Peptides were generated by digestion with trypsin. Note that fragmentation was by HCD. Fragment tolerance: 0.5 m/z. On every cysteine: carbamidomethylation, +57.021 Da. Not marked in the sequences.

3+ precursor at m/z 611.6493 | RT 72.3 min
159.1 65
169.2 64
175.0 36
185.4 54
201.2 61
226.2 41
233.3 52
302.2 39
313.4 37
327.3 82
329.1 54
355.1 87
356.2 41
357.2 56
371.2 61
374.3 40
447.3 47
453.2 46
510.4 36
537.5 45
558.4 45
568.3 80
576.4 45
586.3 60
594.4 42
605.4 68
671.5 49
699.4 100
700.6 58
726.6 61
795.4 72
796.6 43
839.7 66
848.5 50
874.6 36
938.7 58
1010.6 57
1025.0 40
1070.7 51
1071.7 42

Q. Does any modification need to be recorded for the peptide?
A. Yes, the peptide carries oxidation on M11.

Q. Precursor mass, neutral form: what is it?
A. (m/z − 1.00728) × 3 = 1831.926 Da.

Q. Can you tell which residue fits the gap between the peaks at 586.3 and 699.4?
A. The residue matching the gap of 113.1 is leucine or isoleucine (L/I), residue mass 113.1.

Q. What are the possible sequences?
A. DRINSIPVDAM[Oxidation]FSPVR - 0.99

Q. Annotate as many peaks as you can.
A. y1 175.0 | a3 357.2 | y3 371.2 | y10^2 or b5-18 568.3 | b5 586.3 | y5 605.4 | b6 699.4 | b6 M+1 700.6 | b9 1010.6